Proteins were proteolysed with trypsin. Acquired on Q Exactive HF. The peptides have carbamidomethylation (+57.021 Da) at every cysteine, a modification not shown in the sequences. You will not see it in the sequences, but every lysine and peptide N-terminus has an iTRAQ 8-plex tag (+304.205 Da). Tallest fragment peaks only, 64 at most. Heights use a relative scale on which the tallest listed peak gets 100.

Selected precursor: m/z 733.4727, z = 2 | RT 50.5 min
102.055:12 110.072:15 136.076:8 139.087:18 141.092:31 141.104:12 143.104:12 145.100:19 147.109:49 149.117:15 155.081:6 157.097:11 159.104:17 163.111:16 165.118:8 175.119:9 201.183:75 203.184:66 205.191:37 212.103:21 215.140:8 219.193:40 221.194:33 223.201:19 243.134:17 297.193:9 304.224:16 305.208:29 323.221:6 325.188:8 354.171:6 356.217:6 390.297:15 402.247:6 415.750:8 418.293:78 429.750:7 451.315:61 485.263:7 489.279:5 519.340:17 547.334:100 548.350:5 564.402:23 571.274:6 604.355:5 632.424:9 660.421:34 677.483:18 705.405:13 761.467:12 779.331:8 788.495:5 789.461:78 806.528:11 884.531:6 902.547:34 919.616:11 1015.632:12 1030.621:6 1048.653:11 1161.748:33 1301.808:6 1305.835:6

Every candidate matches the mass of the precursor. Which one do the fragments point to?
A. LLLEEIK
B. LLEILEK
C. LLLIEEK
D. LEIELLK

D fits best.

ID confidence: 99%
Fragment matches:
451.315  y_1
564.402  y_2
677.483  y_3
806.528  y_4
919.616  y_5
1048.653  y_6
418.293  b_1
547.334  b_2
660.421  b_3
789.461  b_4
902.547  b_5
1015.632  b_6
884.531  b_5-H2O
390.297  a_1
519.340  a_2
632.424  a_3
761.467  a_4
356.217  int. IEL
102.055  imm E